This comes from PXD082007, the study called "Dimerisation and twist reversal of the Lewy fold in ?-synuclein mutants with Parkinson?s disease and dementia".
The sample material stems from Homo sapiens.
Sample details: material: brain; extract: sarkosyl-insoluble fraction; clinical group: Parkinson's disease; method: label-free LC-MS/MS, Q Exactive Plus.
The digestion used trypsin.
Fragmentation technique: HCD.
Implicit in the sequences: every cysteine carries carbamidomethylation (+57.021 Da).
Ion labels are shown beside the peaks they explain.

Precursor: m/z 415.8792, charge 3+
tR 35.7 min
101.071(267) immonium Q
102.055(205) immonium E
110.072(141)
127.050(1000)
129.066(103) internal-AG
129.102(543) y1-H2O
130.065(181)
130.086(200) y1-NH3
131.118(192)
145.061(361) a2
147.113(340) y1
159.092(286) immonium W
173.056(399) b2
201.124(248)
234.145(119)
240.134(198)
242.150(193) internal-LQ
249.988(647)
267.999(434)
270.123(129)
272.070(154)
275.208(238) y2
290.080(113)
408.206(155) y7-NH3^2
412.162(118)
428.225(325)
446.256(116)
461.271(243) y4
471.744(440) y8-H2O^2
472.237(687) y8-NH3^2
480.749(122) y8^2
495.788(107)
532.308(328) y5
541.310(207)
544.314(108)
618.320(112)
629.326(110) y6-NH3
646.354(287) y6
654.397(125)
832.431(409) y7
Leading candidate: GDLQWNAGEKK
Match confidence: 0.99
Elemental formula: C54H84N16O18 | Calculated monoisotopic mass: 1244.6149 Da | Precursor error: +0.7 ppm | Share of listed intensity explained: 55% | Bonds covered: 8 of 10 | Source protein: Clathrin coat assembly protein AP180 (SNAP91, O60641) | Position in protein: 778-788 | Organism: Homo sapiens | Neutral mass: 1244.616 Da